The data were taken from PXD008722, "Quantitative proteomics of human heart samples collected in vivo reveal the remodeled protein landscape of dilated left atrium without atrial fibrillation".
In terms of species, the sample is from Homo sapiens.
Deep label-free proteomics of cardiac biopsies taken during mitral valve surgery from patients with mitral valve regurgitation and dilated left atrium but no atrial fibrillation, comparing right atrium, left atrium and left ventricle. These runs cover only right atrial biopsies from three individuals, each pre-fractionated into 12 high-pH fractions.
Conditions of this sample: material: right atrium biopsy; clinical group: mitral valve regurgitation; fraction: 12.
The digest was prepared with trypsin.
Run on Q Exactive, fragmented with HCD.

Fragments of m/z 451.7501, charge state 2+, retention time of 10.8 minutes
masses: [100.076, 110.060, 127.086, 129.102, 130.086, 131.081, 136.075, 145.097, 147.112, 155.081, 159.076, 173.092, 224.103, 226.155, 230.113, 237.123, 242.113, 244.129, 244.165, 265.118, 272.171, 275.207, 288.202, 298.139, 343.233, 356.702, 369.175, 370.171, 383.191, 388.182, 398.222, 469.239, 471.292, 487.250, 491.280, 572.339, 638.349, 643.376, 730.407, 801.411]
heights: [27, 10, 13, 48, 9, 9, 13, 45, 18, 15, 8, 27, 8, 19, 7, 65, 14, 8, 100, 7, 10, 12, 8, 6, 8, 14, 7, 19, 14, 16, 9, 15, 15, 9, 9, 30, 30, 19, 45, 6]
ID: ATSATGAVPK, 0.99
Molecular formula: C38H67N11O14 | Calculated mass: 901.4869 Da | Intensity explained: 59% | Backbone bonds with an ion: 7 of 9 | Taxon: Homo sapiens | Measured neutral mass: 901.486 Da | Order not shown by the fragments: A1-T2, G6-A7
Fragment matches: 129.10 -> y1-H2O, 130.09 -> y1-NH3, 131.08 -> internal SA-CO, 145.10 -> a2, 147.11 -> y1, 155.08 -> b2-H2O, 159.08 -> internal SA, 173.09 -> b2, 226.16 -> y2-H2O, 230.11 -> internal ATG, 242.11 -> b3-H2O, 244.17 -> y2, 343.23 -> y3, 356.70 -> y8-H2O(2+), 471.29 -> y5, 572.34 -> y6, 643.38 -> y7, 730.41 -> y8